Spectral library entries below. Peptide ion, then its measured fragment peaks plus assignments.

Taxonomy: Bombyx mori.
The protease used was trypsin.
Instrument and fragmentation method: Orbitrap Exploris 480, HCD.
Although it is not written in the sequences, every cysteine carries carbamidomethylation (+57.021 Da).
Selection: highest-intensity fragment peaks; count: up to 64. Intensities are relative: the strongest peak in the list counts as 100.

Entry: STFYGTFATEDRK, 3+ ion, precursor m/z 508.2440
1. 151.087 9
2. 157.096 6
3. 159.092 9
4. 161.092 27 a2
5. 171.077 9 b2-H2O
6. 171.113 40
7. 171.149 5
8. 175.119 24
9. 181.098 26
10. 187.144 9
11. 189.087 18 b2
12. 199.108 29
13. 199.144 8
14. 215.139 6
15. 221.093 8
16. 221.129 20
17. 226.156 9
18. 231.114 11
19. 249.124 9
20. 267.116 8
21. 283.145 33
22. 288.136 8
23. 295.113 7
24. 303.215 12 y2
25. 304.128 6
26. 310.177 25
27. 311.139 7
28. 318.146 7 b3-H2O
29. 386.746 10
30. 418.252 8
31. 427.222 7
32. 428.221 9
33. 433.724 6 y7++
34. 512.759 8 y9++
35. 520.234 7
36. 531.292 8
37. 545.331 7
38. 546.335 13
39. 547.283 6 y4
40. 567.270 11
41. 570.273 8
42. 586.296 44
43. 587.299 86
44. 588.301 100
45. 591.276 7
46. 594.289 8 y10++
47. 644.375 6
48. 648.333 32 y5
49. 701.349 7
50. 702.329 11
51. 703.328 16
52. 719.371 38 y6
53. 753.349 7
54. 771.489 6
55. 772.488 12
56. 815.412 8
57. 816.411 21
58. 860.448 7
59. 866.438 23 y7
60. 896.415 6
61. 917.461 22
62. 918.462 32
63. 967.490 6 y8
64. 1024.509 30 y9
Probability: 0.99

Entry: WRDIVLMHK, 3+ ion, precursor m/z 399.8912
1. 127.123 6
2. 128.107 17
3. 129.103 54 y1-H2O
4. 130.066 5
5. 130.087 40 y1-NH3
6. 132.081 8
7. 136.076 34
8. 141.103 10
9. 143.118 24
10. 147.113 58 y1
11. 155.118 5
12. 156.077 19
13. 157.134 6
14. 159.092 8 Imm-W
15. 169.098 13
16. 170.061 8
17. 171.113 7
18. 173.129 94
19. 175.119 15
20. 177.077 7
21. 178.087 11
22. 185.165 6
23. 197.202 6
24. 199.181 19
25. 204.135 5
26. 219.161 9
27. 221.098 6 b3-NH3++
28. 225.197 100
29. 227.176 7
30. 229.612 5 b3++
31. 234.124 6
32. 244.167 11
33. 247.156 13
34. 253.192 51
35. 263.643 14
36. 266.163 12 y2-H2O
37. 269.107 13
38. 272.156 5
39. 282.146 5
40. 284.172 23 y2
41. 286.213 49
42. 288.110 23
43. 322.680 20
44. 382.186 8
45. 391.221 8
46. 415.213 12 y3
47. 435.179 9
48. 441.189 5 b3-NH3
49. 452.214 21
50. 458.216 36 b3
51. 478.219 7
52. 506.215 19
53. 507.295 20
54. 528.299 19 y4
55. 543.305 12 a4
56. 551.358 12
57. 571.300 28 b4
58. 625.279 6
59. 627.368 5 y5
60. 642.379 5
61. 644.353 6
62. 648.411 7
63. 653.277 5
64. 670.370 10 b5
Probability: 0.99

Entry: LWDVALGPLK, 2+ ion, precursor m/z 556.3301
1. 120.081 88
2. 128.107 6
3. 129.066 6
4. 129.102 19 y1-H2O
5. 130.066 11
6. 130.086 11 y1-NH3
7. 132.081 18
8. 136.076 16
9. 141.103 82
10. 147.113 23 y1
11. 155.082 6
12. 157.061 10
13. 158.094 6
14. 159.092 28 Imm-W
15. 169.134 10
16. 170.061 6
17. 175.072 13
18. 175.120 21
19. 187.088 24
20. 191.119 15
21. 197.128 7
22. 199.181 100
23. 201.124 14
24. 209.057 6
25. 215.103 10
26. 219.114 10
27. 227.067 18
28. 227.177 26
29. 229.119 9
30. 260.140 13
31. 272.176 38 a2
32. 286.141 11 DVA internal
33. 288.134 7
34. 290.081 7
35. 300.171 15 b2
36. 302.115 11
37. 310.178 10
38. 318.076 20
39. 322.188 14
40. 324.182 6
41. 328.188 7
42. 342.204 20
43. 357.251 21 y3
44. 414.272 43 y4
45. 415.200 14 b3
46. 527.358 20 y5
47. 550.306 6
48. 554.303 6
49. 593.287 15
50. 598.394 26 y6
51. 647.353 79
52. 657.285 13
53. 697.464 22 y7
54. 706.373 12
55. 770.370 9
56. 794.419 21
57. 796.442 11
58. 812.489 76 y8
59. 821.400 60
60. 823.453 8
61. 885.397 35
62. 909.529 6
63. 934.490 6
64. 998.570 19 y9
Probability: 0.99

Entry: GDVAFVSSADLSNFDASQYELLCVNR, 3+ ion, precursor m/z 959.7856
1. 201.124 6 LS internal
2. 202.083 10 SN internal
3. 216.099 14 SQ internal
4. 219.113 13 AF internal
5. 219.149 9 FV-CO internal
6. 244.129 8 a3
7. 247.144 6 FV internal
8. 262.120 6 NF internal
9. 263.103 6 FD internal
10. 265.118 7 YE-CO internal
11. 272.125 57 b3
12. 273.160 7
13. 274.100 9
14. 289.163 39 y2
15. 293.114 14 YE internal
16. 298.141 6
17. 315.168 9 a4
18. 318.183 15 VAF internal
19. 320.125 9
20. 343.163 39 b4
21. 361.137 12 SSAD internal
22. 374.171 9
23. 387.195 5
24. 388.232 26 y3
25. 391.158 10
26. 397.211 9
27. 419.194 8
28. 444.227 5
29. 445.209 11
30. 456.211 6
31. 462.237 19 a5
32. 464.178 6 SNFD internal
33. 472.220 11 b5-H2O
34. 474.223 9
35. 490.232 40 b5
36. 531.237 9 y4-NH3
37. 535.213 6
38. 544.283 7
39. 548.263 100 y4
40. 559.251 5
41. 561.317 9
42. 577.265 10
43. 589.301 26 b6
44. 661.348 65 y5
45. 676.335 8 b7
46. 763.345 6
47. 774.434 56 y6
48. 822.367 6
49. 903.477 67 y7
50. 921.418 6
51. 937.391 6
52. 949.430 5 b10
53. 1066.539 82 y8
54. 1177.573 11 y9-NH3
55. 1194.598 28 y9
56. 1196.587 5
57. 1264.605 8 y10-NH3
58. 1281.630 42 y10
59. 1352.668 24 y11
60. 1450.673 5 y12-NH3
61. 1467.696 29 y12
62. 1614.764 11 y13
63. 1728.813 8 y14
64. 1815.844 12 y15
Probability: 0.99